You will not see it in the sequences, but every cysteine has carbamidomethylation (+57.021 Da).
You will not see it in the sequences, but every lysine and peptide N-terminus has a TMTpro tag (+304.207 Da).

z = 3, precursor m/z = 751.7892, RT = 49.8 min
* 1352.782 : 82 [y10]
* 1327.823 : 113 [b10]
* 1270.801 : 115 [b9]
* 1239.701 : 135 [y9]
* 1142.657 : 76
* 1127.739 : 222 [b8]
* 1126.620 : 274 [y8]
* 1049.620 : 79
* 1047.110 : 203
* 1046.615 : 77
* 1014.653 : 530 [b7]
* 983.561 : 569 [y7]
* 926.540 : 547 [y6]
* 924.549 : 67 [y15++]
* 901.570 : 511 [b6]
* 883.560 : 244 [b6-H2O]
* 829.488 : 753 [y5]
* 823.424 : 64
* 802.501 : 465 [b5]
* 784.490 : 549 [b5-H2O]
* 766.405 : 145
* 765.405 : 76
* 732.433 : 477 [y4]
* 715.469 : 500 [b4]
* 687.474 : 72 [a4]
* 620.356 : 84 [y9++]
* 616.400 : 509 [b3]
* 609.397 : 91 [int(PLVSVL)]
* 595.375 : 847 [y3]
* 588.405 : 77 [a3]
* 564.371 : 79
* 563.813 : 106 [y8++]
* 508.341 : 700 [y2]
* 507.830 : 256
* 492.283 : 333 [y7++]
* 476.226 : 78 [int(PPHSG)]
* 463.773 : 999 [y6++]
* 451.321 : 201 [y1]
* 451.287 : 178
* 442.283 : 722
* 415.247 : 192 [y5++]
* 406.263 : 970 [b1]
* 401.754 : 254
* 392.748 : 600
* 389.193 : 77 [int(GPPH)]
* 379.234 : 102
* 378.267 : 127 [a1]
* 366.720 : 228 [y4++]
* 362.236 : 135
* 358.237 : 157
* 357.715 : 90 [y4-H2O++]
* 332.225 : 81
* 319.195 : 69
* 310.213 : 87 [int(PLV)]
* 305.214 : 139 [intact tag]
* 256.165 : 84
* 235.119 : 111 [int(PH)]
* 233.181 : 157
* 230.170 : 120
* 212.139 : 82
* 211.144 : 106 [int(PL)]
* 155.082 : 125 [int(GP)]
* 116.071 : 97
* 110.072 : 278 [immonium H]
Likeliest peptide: TPLVSVLLE[+14.0157]GPPHSGK
Reliability: probable, 90%
Next best: none
Mods: methylation on E9; Precursor error: +3.0 ppm; Cleavages seen: 14 of 15; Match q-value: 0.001; Source protein: Vesicle-fusing ATPase (NSF, P46459); Protein positions: 534-549; Observed mass: 2252.346 Da; Order taken from the database: P2-L3

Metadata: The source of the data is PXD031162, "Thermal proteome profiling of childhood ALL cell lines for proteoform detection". Organism(s): Homo sapiens. The sample: material: cells; health: childhood B cell precursor acute lymphoblastic leukemia; extract: soluble protein after heat treatment; fraction: 57. The proteins underwent trypsin digestion. Instrument and fragmentation method: Q Exactive HF, HCD.